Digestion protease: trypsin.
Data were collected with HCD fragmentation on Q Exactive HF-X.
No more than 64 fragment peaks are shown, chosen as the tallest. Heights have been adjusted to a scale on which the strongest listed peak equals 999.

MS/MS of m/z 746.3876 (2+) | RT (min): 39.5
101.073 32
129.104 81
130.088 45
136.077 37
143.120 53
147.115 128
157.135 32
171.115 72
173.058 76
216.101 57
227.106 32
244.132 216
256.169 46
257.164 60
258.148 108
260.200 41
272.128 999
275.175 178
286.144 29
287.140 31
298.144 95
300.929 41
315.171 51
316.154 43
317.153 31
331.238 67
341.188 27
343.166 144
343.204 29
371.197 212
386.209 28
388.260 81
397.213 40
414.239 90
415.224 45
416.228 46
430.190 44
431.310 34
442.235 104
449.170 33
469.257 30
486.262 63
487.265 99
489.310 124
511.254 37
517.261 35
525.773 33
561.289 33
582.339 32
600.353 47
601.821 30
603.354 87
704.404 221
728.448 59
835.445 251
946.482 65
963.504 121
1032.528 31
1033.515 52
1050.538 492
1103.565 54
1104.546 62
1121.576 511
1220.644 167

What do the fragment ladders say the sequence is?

The precursor m/z of 746.3876 at charge 2+ translates to a neutral mass of 1490.761 Da.

The y-ion series, read from the C-terminus, with a start of 19.018 (water plus a proton):
y1 147.115: +128.097 = K
y2 275.175: +128.060 = Q
y3 388.260: +113.085 = L/I
y4 489.310: +101.050 = T
y5 603.354: +114.044 = N
y6 704.404: +101.050 = T
y7 835.445: +131.041 = M
y8 963.504: +128.059 = Q
y9 1050.538: +87.034 = S
y10 1121.576: +71.038 = A
y11 1220.644: +99.068 = V
Step from the final y ion to the whole peptide (MH+): 271.12 = tentatively D + R, order unknown

b-ion series, N-terminus onward, starting at 1.007 (a proton):
b2 173.058: +172.051 = tentatively D + G, order unknown
b3 272.128: +99.070 = V
b4 371.197: +99.069 = V
b5 442.235: +71.038 = A

The steps fix [172.051 Da]VVASQMTNTLQK, where a mass stands for residues that they leave open. Read L as L or I.

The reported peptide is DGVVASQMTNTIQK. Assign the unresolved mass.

Gap 172.051 -> DG (172.048)
Whole peptide: calculated 1490.740 Da, measured 1490.761.

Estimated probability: 0.99
Labelled peaks: b3 (272.128), y10 (1121.576), y9 (1050.538), y7 (835.445), y6 (704.404), a3 (244.132), b4 (371.197), y2 (275.175), y11 (1220.644), y1 (147.115), y4 (489.310), y8 (963.504), y2-NH3 (258.148), b5 (442.235), a5 (414.239), y5 (603.354), y3 (388.260), y1-H2O (129.104), b2 (173.058), internal-VA (171.115), y8-NH3 (946.482), y10-NH3 (1104.546), y2-H2O (257.164), internal-SQ (216.101), y10-H2O (1103.565), internal-VA-CO (143.120), y9-NH3 (1033.515), internal-GVV (256.169), y1-NH3 (130.088), b6-H2O (511.254), y9-NH3^2 (517.261), y9^2 (525.773), y10^2 (561.289), immonium Q (101.073), y9-H2O (1032.528), internal-ASQ (287.140), y11-H2O^2 (601.821), a4 (343.204), internal-VASQ (386.209)